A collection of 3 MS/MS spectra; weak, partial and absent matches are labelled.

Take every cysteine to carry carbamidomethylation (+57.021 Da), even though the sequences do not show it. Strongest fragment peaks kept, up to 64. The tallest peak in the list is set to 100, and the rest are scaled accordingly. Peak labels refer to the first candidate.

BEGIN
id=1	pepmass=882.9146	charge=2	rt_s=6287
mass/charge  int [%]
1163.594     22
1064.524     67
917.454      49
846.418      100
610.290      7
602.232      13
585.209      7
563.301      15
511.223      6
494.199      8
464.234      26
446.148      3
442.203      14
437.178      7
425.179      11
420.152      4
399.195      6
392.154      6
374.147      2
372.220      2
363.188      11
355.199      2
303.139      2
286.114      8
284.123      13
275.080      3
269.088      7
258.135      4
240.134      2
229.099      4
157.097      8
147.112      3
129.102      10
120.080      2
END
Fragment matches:
imm F	120.080
a1	129.102
y1	147.112
b1	157.097
internal APA	240.134
internal NC	275.080
internal PAD	284.123
internal GNN	286.114
y3	363.188
internal NCV	374.147
b4-NH3	425.179
b4	442.203
y4	464.234
y5	563.301
b5-NH3	585.209
b5	602.232
y8	846.418
y9	917.454
y10	1064.524
y11	1163.594
Peptide candidates:
1) (+43.01)-LGNNCVFAPADVTSEK (moderate, 80%)

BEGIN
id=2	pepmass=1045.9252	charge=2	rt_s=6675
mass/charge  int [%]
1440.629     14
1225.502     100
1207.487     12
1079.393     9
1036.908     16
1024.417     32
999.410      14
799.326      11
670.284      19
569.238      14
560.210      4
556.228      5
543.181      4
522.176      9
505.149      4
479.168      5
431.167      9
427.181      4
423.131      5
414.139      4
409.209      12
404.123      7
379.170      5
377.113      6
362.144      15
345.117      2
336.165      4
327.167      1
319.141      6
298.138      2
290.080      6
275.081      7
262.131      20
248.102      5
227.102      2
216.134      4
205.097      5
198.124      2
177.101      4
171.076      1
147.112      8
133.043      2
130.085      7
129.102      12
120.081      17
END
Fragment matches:
imm F	120.081
y1-H2O	129.102
y1-NH3	130.085
imm C(cam)	133.043
y1	147.112
internal SK-H2O	198.124
internal SK	216.134
internal PE	227.102
b2	248.102
internal NC	275.081
internal CE	290.080
internal PEA	298.138
b3-NH3	345.117
b3	362.144
internal CES	377.113
internal NCE	404.123
y3	409.209
internal CFD	423.131
internal PEAE	427.181
b4-NH3	505.149
b4	522.176
internal PEAEE	556.228
y4	569.238
y5	670.284
y6	799.326
y8	999.410
y10-H2O	1207.487
y10	1225.502
y12	1440.629
Peptide candidates:
1) (+43.01)-GFNCESKPEAEETCFDK (high, 85%)

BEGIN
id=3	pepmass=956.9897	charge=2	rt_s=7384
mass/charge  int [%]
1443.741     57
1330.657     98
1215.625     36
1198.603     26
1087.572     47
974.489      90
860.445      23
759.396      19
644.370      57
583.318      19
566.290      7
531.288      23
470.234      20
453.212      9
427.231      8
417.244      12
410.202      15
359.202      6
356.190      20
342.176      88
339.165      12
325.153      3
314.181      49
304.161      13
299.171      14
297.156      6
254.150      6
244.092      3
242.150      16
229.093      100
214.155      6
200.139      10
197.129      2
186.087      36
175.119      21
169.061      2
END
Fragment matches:
y1	175.119
internal LQ-CO	214.155
b2	229.093
internal LQ	242.150
internal DQ	244.092
y2	304.161
a3	314.181
b3-NH3	325.153
b3	342.176
internal NLQ	356.190
y3	417.244
b4-NH3	453.212
b4	470.234
y4	531.288
b5-NH3	566.290
b5	583.318
y5	644.370
y6	759.396
y7	860.445
y8	974.489
y9	1087.572
y10-NH3	1198.603
y10	1215.625
y11	1330.657
y12	1443.741
Peptide candidates:
1) (+43.01)-ANLQIDQINTDLNLER (moderate, 70%)

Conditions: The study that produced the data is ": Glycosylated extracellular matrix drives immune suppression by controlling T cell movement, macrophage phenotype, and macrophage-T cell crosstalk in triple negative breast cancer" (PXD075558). Origin (species): Homo sapiens. ECM-focused proteomics of decellularized human triple-negative breast cancer tissue, including matched adjacent tissue. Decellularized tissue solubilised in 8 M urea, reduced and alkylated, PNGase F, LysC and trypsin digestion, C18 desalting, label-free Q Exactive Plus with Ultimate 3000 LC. The enzyme used for digestion was trypsin.